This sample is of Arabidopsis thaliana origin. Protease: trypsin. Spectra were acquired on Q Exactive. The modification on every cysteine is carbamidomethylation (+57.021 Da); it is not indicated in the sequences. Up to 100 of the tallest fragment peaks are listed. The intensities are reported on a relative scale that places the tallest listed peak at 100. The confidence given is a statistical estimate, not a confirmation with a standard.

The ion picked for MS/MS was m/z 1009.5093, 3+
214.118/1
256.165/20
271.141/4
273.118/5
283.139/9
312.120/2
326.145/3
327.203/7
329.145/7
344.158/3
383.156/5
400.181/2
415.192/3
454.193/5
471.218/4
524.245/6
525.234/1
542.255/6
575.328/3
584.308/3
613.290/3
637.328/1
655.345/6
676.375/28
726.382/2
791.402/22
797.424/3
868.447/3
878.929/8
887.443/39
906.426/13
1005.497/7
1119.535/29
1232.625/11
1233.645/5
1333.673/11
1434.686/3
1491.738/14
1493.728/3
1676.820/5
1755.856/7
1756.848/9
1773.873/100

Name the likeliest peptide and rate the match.
- ALAAQEAAAANSAIPGQGTTINVDDTSGGAKR	99%

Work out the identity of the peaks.
214.118	internal-NV
256.165	b3
271.141	internal-AAQ
273.118	internal-ANS
283.139	internal-PGQ
327.203	b4
329.145	internal-AQE
344.158	internal-AANS
400.181	internal-AAQE
542.255	internal-PGQGTT
575.328	y6
584.308	b6
637.328	b7-H2O
655.345	b7
676.375	y7
726.382	b8
791.402	y8
797.424	b9
868.447	b10
878.929	y18-NH3++
887.443	y18++
906.426	y9
1005.497	y10
1119.535	y11
1232.625	y12
1333.673	y13
1491.738	y15
1676.820	y17
1755.856	y18-H2O
1756.848	y18-NH3
1773.873	y18

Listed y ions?
y6, y7, y8, y9, y10, y11, y12, y13, y15, y17 and y18.

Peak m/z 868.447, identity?
At m/z 868.447 the ion is b10, which denotes the first 10 residues (ALAAQEAAAA), charge 1+.

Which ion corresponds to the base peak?
At m/z 1773.873: y18, corresponding to the last 18 residues (PGQGTTINVDDTSGGAKR), charge 1+.

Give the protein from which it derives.
Ras-related protein RABA2c (RABA2C, Q96283), residues 181 to 212.